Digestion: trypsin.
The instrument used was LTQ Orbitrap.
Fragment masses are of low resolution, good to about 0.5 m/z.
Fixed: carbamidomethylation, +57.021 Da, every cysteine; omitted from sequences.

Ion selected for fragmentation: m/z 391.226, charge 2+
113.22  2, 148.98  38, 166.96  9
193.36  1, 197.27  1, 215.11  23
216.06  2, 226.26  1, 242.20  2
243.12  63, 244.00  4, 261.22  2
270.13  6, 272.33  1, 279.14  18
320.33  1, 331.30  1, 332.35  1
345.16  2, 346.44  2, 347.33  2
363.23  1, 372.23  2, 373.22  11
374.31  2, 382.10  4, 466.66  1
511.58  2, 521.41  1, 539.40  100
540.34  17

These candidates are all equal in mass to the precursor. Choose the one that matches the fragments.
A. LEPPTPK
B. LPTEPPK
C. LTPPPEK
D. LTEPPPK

Chosen: A (LEPPTPK). Count of matched b and y ions: 4 for A, 1 for B, 2 for C and 2 for D.

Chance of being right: 0.85
Fragment assignments: 539.40 y5, 270.13 y5++, 243.12 b2 +LE, 261.22 y5-H2O++, 215.11 a2, 382.10 parent-H2O++, 540.34 y5 isotope